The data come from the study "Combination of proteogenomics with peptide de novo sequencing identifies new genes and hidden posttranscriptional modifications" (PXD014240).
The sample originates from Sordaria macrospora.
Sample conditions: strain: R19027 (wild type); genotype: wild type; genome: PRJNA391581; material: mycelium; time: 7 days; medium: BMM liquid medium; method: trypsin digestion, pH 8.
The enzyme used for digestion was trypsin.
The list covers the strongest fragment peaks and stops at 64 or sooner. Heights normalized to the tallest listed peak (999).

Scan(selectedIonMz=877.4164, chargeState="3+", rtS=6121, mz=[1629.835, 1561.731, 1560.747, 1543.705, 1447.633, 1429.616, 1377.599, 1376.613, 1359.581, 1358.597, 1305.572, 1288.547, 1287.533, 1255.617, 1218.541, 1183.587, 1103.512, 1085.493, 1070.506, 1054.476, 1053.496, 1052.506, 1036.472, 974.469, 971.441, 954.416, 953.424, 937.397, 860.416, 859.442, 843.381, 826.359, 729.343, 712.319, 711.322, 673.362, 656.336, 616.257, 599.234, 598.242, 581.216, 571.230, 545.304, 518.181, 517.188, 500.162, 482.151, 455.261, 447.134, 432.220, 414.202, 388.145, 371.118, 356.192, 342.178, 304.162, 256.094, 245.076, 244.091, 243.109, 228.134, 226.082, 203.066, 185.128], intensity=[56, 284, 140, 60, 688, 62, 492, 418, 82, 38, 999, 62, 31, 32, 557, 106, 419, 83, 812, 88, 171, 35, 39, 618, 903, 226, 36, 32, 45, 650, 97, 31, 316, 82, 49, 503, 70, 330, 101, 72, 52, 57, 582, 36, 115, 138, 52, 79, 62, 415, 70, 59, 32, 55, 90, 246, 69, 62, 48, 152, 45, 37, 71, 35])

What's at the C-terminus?
Arginine, R.

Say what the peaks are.
1305.572  y10+
971.441  b9+
1070.506  b10+
1447.633  y12+
859.442  y6+
974.469  y7+
545.304  y4+
1218.541  y9+
673.362  y5+
1103.512  y8+
1376.613  y11+
432.220  y3+
616.257  b6+
729.343  b7+
304.162  y2+
954.416  b9-NH3+
1053.496  b10-NH3+
243.109  NQ internal
500.162  b5-NH3+
517.188  b5+
1183.587  b11+
599.234  b6-NH3+
843.381  b8+
342.178  NQV internal
1085.493  y8-H2O+
712.319  b7-NH3+
1359.581  y11-NH3+
455.261  VINQ internal
598.242  b6-H2O+
203.066  b2+
656.336  y5-NH3+
414.202  ANEV internal
256.094  b3-H2O+
245.076  DE internal
1288.547  y10-NH3+
447.134  SDED internal
1543.705  y13-NH3+
388.145  b4+
356.192  INQ internal
711.322  b7-H2O+
244.091  NE internal
228.134  IN internal
1358.597  y11-H2O+
226.082  NE-H2O internal
953.424  b9-H2O+
185.128  LA internal
1052.506  b10-H2O+
371.118  b4-NH3+
826.359  b8-NH3+

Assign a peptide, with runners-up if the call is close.
1. N[Deamidated]SANEVINQVLAASDEDWQLQER: high

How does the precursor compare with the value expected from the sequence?
m/z calculated: 877.4158. Resulting error: +0.7 ppm.